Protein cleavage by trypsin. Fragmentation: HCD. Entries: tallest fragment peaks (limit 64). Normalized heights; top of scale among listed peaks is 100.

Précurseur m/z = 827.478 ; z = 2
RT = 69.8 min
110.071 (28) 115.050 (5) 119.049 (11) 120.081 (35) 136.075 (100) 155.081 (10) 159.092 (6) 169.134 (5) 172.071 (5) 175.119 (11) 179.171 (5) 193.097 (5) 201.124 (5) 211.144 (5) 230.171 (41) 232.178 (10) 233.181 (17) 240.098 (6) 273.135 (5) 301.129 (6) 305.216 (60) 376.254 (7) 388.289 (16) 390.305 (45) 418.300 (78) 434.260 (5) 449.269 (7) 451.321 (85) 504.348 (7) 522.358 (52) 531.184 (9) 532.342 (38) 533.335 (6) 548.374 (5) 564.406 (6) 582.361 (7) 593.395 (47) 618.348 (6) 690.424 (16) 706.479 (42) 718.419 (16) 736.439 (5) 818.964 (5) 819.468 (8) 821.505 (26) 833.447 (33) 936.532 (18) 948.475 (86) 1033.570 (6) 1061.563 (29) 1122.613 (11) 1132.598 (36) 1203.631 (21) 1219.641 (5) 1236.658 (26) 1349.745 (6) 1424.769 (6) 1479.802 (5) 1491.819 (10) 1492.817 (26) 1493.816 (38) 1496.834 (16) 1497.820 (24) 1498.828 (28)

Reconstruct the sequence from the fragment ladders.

Precursor: m/z 827.478; charge: 2+; neutral mass: 1652.941 Da.

With water plus a proton (19.018) as the starting point, the y ladder from the C-terminus reads:
y1 451.321: +432.303 = K(+304.21)
y2 522.358: +71.037 = A
y3 593.395: +71.037 = A
y4 706.479: +113.084 = L/I
y5 821.505: +115.026 = D
y6 936.532: +115.027 = D
y7 1122.613: +186.081 = W
y8 1236.658: +114.045 = N
Whole peptide (MH+) minus the last y ion: 417.29 = L/I with the terminal +304.21

For the b series, read from the N-terminus and start from a proton (1.007):
b1 418.300: +417.293 = L/I with the terminal +304.21
b2 532.342: +114.042 = N
b3 718.419: +186.077 = W
b4 833.447: +115.028 = D
b5 948.475: +115.028 = D
b6 1061.563: +113.088 = L/I
b7 1132.598: +71.035 = A
b8 1203.631: +71.033 = A
Difference between MH+ less water and the last b ion: 432.31 = K(+304.21)

The spectrum matches [TMTpro]-INWDDLAAK[TMTpro], whose calculated mass is 1652.938 Da. The ladders do not distinguish L from I.

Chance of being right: 0.99
Interpreted peaks: imm. W = 159.09 | internal-NW-CO = 273.14 | internal-NW = 301.13 | tag ion = 305.22 | a(1) = 390.31 | b(1) = 418.30 | y(1) = 451.32 | a(2) = 504.35 | y(2) = 522.36 | internal-NWDD = 531.18 | b(2) = 532.34 | y(3) = 593.40 | a(3) = 690.42 | y(4) = 706.48 | b(3) = 718.42 | prec-NH3^2 = 818.96 | prec-NH3^2 M+1 = 819.47 | y(5) = 821.51 | b(4) = 833.45 | y(6) = 936.53 | b(5) = 948.48 | a(6) = 1033.57 | b(6) = 1061.56 | y(7) = 1122.61 | b(7) = 1132.60 | b(8) = 1203.63 | y(8) = 1236.66